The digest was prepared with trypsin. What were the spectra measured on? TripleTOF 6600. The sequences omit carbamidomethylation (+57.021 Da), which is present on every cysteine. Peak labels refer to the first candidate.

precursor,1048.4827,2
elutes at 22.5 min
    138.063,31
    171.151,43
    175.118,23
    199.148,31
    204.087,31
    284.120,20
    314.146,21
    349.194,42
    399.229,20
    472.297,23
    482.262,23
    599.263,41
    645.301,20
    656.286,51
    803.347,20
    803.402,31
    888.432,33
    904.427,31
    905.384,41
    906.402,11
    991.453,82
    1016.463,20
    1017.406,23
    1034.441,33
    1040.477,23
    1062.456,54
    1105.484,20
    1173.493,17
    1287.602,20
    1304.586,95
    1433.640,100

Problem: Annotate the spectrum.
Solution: 175.118 (y_1), 349.194 (y_3), 599.263 (y_5), 656.286 (y_6), 803.347 (y_7), 904.427 (y_8), 991.453 (y_9), 1062.456 (y_10), 1304.586 (y_12), 1433.640 (y_13), 199.148 (b_2), 399.229 (b_4), 906.402 (b_8), 1034.441 (b_9), 1105.484 (b_10), 1173.493 (y_11-NH3), 1287.602 (y_12-NH3), 905.384 (y_16-NH3 2+), 482.262 (b_5-H2O), 645.301 (b_6-H2O), 888.432 (b_8-H2O), 1016.463 (b_9-H2O), 171.151 (a_2), 314.146 (internal NQA)

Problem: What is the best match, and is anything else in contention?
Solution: VVAETYENQASTFGSYSSR
Chance of being right: 99%

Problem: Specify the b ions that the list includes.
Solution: b2, b4, b8, b9 and b10.